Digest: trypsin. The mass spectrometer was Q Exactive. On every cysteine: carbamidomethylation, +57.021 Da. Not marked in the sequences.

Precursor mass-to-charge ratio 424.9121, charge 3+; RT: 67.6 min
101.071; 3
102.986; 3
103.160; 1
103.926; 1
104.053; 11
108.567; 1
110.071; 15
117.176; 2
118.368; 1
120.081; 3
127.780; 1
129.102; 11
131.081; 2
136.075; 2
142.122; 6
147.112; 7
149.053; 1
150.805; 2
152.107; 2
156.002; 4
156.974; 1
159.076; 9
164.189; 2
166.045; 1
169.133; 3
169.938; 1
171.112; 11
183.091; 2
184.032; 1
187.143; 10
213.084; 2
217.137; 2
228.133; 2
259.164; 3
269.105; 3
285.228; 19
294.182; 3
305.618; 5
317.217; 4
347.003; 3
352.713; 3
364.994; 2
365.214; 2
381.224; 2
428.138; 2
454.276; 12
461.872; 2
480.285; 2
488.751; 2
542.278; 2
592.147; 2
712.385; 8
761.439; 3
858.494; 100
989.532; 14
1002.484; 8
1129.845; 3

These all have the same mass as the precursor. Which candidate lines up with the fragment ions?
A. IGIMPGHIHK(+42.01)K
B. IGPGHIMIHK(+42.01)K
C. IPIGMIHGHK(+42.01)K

A, peptide IGIMPGHIHK(+42.01)K. A count of matched b and y ions gives 9 for A, 4 for B and 5 for C.

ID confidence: firm, 99%
Peak annotations: 104.053 [Imm-M], 110.071 [Imm-H], 129.102 [y1-H2O], 147.112 [y1], 171.112 [b2], 317.217 [y2], 352.713 [y5++], 381.224 [y6++], 454.276 [y3], 712.385 [PGHIHK(+42.01) internal], 761.439 [y6], 858.494 [y7], 989.532 [y8]